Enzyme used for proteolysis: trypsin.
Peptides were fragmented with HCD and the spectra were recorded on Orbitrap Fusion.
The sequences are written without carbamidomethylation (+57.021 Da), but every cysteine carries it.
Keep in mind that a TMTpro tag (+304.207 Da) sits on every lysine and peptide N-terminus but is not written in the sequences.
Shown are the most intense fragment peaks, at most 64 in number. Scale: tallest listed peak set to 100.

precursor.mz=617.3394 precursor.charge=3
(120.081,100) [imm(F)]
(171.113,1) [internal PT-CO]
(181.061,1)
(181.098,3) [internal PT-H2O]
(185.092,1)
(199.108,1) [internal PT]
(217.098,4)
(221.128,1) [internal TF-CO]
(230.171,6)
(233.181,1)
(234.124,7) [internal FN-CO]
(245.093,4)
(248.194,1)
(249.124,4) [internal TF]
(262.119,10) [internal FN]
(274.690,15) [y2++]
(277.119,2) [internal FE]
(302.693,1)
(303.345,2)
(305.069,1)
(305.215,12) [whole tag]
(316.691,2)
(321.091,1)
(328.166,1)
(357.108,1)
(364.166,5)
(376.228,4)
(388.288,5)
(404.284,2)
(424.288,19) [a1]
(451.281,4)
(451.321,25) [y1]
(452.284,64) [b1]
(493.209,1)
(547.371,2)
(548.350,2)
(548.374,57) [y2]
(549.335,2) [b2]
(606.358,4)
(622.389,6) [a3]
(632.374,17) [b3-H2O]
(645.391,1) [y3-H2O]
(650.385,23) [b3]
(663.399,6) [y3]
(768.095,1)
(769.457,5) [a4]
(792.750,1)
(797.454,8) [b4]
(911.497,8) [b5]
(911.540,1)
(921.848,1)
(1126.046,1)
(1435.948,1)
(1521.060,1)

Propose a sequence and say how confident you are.
  FPTFNFEDPK (confident)

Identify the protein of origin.
ATP synthase peripheral stalk subunit F6, mitochondrial (Atp5pf, P21571), residues 90 to 99.